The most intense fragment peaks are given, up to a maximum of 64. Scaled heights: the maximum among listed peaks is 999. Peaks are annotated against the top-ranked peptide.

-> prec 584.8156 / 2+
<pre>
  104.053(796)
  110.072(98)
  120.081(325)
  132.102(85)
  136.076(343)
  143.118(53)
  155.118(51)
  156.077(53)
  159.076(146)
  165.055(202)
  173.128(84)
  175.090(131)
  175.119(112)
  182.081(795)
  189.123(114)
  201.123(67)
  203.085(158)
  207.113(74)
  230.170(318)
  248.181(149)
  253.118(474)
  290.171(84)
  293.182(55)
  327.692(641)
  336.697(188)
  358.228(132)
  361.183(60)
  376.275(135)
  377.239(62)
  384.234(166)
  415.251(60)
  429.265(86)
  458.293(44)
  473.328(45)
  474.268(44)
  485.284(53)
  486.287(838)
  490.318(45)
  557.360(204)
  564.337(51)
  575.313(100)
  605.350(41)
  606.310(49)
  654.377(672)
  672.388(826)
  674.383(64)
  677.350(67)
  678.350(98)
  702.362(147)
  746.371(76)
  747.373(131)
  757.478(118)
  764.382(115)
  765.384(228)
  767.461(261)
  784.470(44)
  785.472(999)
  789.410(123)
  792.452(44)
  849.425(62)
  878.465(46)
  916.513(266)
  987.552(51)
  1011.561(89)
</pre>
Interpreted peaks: 182.08 is y(1), 253.12 is y(2), 358.23 is b(1), 429.27 is b(2), 486.29 is b(3), 672.39 is b(5), 785.47 is b(6), 916.51 is b(7), 987.55 is b(8), 654.38 is b(5)-H2O, 767.46 is b(6)-H2O, 458.29 is a(3), 757.48 is a(6), 173.13 is internal SL-CO, 175.09 is internal MA-CO, 201.12 is internal SL, 203.09 is internal MA, 104.05 is imm. M, 136.08 is imm. Y, 230.17 is cleaved tag
Hits:
- [TMT6plex]-QAGVSLMAY 99%
Formula: C49[13C]4H86N11[15N]O15S | Calculated mass: 1167.6161 Da | Mass error: +0.5 ppm | Share of listed intensity explained: 60% | Bond coverage: 7 of 8 | Peptide ends: one end was not made by the enzyme | Order taken from the database: V4-S5

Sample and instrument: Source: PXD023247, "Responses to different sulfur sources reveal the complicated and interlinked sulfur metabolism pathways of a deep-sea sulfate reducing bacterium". Taxonomy: Oceanidesulfovibrio marinus. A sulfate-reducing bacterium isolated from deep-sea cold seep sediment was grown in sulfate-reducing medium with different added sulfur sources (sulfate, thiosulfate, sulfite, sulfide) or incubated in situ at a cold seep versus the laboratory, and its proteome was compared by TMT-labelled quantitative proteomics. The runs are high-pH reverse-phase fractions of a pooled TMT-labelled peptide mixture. Cells lysed by sonication in 8 M urea; reduced, alkylated, trypsin digested; TMT labelled, pooled; high-pH reverse-phase fractionation; nanoLC-MS/MS on Q Exactive Plus, NSI positive mode, data-dependent acquisition. Conditions of this sample: run type: fraction series; strain: CS1; material: cells. The protease here was trypsin. MS instrument: Q Exactive Plus | fragmentation: HCD.